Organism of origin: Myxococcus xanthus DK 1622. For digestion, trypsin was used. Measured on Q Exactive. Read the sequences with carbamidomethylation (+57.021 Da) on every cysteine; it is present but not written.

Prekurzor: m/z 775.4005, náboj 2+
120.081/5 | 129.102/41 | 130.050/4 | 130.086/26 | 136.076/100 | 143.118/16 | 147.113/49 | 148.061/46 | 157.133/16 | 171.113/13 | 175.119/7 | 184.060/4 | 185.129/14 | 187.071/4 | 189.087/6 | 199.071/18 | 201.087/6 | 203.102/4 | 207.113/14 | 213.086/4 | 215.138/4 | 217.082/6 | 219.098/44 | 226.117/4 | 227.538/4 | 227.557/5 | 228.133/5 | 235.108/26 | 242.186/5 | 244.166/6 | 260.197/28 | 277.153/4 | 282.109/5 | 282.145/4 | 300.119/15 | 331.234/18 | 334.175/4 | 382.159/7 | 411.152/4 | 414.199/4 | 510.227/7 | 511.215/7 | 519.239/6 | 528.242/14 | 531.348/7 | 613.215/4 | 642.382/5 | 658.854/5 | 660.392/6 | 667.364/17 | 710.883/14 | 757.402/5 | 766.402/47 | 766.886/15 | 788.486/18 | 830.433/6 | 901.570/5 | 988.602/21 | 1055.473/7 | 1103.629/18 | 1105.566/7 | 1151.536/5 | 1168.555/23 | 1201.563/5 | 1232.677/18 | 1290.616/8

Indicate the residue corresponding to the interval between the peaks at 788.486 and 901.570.
The spacing comes out at 113.084. That corresponds to leucine or isoleucine (L/I), residue mass 113.084.

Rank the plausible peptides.
ESTEDSLKESLALK (prob. 99%)

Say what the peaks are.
[(147.113, "y1"), (260.197, "y2"), (331.234, "y3"), (531.348, "y5"), (660.392, "y6"), (788.486, "y7"), (901.570, "y8"), (988.602, "y9"), (1103.629, "y10"), (1232.677, "y11"), (667.364, "y12^2+"), (710.883, "y13^2+"), (217.082, "b2"), (510.227, "b9^2+"), (129.102, "y1-18"), (130.086, "y1-17"), (242.186, "y2-18"), (642.382, "y6-18"), (658.854, "y12-17^2+"), (199.071, "b2-18"), (300.119, "b3-18"), (1201.563, "b11-18"), (189.087, "a2"), (766.402, "parent-18^2+"), (766.886, "parent-17^2+"), (157.133, "internal LA-28"), (185.129, "internal LA")]

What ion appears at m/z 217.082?
The peak at m/z 217.082 belongs to b2, i.e. the first 2 residues (ES), charge 1+.